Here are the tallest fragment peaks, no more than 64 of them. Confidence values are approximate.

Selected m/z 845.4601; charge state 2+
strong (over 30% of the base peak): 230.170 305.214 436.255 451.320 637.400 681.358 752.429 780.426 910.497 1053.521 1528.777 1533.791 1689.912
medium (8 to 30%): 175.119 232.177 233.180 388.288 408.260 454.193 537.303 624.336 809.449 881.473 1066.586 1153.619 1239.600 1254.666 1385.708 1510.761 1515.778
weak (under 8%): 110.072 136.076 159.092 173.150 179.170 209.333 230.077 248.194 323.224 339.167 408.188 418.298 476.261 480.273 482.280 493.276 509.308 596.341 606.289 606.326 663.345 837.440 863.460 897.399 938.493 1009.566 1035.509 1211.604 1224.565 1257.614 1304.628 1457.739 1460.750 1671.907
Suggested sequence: [TMTpro]-MTSGVTGDWK[TMTpro]
Reliability: 99%
Elemental formula: C62[13C]14H122N14[15N]4O22S; Error: +0.2 ppm; Share of listed intensity explained: 66%; Cleavages seen: 9 of 9; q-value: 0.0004; From protein: NADH-ubiquinone oxidoreductase 75 kDa subunit, mitochondrial (NDUFS1, P28331); Protein's organism: Homo sapiens
Fragment ions: 637.400: y2; 1053.521: b8; 1689.912: precursor; 436.255: b1; 451.320: y1; 305.214: cleaved tag; 780.426: b5; 752.429: y3; 910.497: y5; 681.358: b4; 809.449: y4; 537.303: b2; 408.260: a1; 881.473: b6; 1254.666: y9; 624.336: b3; 1066.586: y7; 1153.619: y8; 1239.600: b9; 1211.604: a9; 938.493: b7; 1009.566: y6; 159.092: imm W; 1035.509: b8-H2O; 663.345: b4-H2O; 596.341: a3; 509.308: a2; 606.326: b3-H2O; 863.460: b6-H2O

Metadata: The sample analysed here came from Homo sapiens. Digestion enzyme: trypsin. MS used: Q Exactive HF-X. Where isotope peaks gave a fragment's charge, it was converted to its singly charged m/z.